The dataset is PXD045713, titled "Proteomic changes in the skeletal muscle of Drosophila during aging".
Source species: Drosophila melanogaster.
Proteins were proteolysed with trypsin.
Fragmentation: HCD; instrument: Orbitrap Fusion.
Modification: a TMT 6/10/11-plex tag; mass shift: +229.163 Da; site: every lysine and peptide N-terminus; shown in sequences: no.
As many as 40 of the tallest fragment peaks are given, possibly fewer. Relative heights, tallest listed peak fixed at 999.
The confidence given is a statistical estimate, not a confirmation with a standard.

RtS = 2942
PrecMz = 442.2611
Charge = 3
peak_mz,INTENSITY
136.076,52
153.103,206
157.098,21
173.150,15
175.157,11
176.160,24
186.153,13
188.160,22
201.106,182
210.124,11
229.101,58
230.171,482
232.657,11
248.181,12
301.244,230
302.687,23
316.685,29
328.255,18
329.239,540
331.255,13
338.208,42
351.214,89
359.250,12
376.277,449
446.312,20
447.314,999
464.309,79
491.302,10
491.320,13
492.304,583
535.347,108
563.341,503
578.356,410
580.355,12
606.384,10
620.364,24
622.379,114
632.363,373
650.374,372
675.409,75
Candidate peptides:
- VYASPMAK (prob. 99%)
Modified residues: only the fixed ones | Theoretical neutral mass: 1323.7626 Da | Precursor mass error: -0.9 ppm | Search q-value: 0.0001 | From protein: dihydrolipoyllysine-residue acetyltransferase (Dlat, Q9VM14) | Residues: 225-232 | Neutral mass: 1323.761 Da | Order taken from the database: none
Assigned peaks: y1+ (376.28) | y2+ (447.31) | y3+ (578.36) | y4+ (675.41) | y4++ (338.21) | b1+ (329.24) | b2+ (492.30) | b3+ (563.34) | b4+ (650.37) | y1-NH3+ (359.25) | b4-H2O+ (632.36) | a1+ (301.24) | a2+ (464.31) | a3+ (535.35) | a4+ (622.38) | int. PM-CO (201.11) | int. PM (229.10) | immonium Y (136.08) | intact tag (230.17)